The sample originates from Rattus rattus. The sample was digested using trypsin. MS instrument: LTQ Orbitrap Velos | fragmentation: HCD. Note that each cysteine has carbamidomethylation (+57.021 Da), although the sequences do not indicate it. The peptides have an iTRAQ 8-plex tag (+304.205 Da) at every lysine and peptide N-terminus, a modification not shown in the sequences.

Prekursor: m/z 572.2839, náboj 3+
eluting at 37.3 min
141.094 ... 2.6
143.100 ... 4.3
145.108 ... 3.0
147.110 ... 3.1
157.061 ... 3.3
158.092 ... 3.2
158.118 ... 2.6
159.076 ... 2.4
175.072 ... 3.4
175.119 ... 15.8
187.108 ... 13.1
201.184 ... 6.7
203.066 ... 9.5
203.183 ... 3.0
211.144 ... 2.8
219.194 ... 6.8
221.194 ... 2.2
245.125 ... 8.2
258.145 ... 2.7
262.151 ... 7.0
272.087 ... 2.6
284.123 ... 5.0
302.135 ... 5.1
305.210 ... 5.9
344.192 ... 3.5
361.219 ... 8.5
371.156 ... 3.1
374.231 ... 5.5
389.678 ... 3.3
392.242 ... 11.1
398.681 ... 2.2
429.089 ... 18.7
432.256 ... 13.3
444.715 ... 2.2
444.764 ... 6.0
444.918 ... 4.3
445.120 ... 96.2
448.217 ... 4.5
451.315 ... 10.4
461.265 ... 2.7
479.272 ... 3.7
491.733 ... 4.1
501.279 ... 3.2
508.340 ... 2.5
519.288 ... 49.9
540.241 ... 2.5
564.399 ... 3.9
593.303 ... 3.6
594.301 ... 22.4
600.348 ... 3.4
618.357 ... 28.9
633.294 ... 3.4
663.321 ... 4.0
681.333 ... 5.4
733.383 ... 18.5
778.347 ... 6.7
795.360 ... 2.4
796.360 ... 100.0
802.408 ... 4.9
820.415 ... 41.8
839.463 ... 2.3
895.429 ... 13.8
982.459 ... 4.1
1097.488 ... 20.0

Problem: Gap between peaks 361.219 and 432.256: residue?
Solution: With a residue mass of 71.037, alanine (A) matches the gap of 71.037.

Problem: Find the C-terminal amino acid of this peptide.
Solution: It is arginine (R).

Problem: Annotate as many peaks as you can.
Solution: 175.12 is y1; 262.15 is y2; 361.22 is y3; 432.26 is y4; 519.29 is y5; 618.36 is y6; 733.38 is y7; 820.42 is y8; 392.24 is b1; 479.27 is b2; 594.30 is b3; 681.33 is b4; 796.36 is b5; 895.43 is b6; 982.46 is b7; 1097.49 is b8; 158.09 is y1-NH3; 245.13 is y2-NH3; 344.19 is y3-NH3; 501.28 is y5-H2O; 600.35 is y6-H2O; 802.41 is y8-H2O; 461.27 is b2-H2O; 663.32 is b4-H2O; 778.35 is b5-H2O; 159.08 is internal SA; 175.07 is internal SD-CO; 187.11 is internal VS; 203.07 is internal SD; 258.15 is internal VSA; 284.12 is internal SDV-H2O; 302.14 is internal SDV; 305.21 is whole tag

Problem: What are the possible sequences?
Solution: SSDSDVSDVSAVSR (high, 99%)